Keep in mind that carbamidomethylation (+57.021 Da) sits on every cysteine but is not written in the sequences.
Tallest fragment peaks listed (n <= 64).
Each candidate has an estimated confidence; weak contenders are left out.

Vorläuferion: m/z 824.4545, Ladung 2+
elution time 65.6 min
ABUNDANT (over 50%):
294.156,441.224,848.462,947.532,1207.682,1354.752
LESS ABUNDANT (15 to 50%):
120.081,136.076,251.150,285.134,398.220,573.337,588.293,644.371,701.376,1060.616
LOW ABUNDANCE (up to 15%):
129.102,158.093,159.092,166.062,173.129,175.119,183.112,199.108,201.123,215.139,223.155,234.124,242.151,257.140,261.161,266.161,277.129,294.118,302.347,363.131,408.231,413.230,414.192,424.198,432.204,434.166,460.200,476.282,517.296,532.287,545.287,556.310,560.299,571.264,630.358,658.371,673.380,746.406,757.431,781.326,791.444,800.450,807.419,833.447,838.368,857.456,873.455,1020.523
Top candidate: (carb)-LHFFLVGFAPLTSR, high
Calculated mass: 1646.8933 Da; Intensity explained: 78%; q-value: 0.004; Neutral mass: 1646.894 Da; Order not shown by the fragments: L11-S13
Peak identities:
imm(F)	120.08
a_1	129.10
y_1-NH3	158.09
y_1	175.12
int LT	215.14
int HF-CO	257.14
int FL	261.16
a_2	266.16
int HF	285.13
b_2	294.16
int FFL	408.23
a_3	413.23
int HFF	432.20
b_3	441.22
y_4	476.28
int HFFL	545.29
y_5-NH3	556.31
a_4	560.30
y_5	573.34
b_4	588.29
y_6	644.37
a_5	673.38
b_5	701.38
y_13++	746.41
y_7	791.44
b_6	800.45
y_8	848.46
y_9	947.53
y_10	1060.62
y_11	1207.68
y_12	1354.75

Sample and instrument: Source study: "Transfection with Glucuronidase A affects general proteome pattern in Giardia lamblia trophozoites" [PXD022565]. The sample material stems from Giardia duodenalis assemblage B. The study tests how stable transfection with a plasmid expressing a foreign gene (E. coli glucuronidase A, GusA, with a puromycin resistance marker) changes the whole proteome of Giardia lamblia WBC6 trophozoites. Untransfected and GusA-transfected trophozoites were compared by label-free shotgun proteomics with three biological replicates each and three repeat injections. Conditions of this sample: strain: WBC6; material: trophozoites; genotype: wild type (untransfected); medium: modified TYI-S-33. Enzyme: trypsin. Data were collected with HCD fragmentation on Q Exactive HF.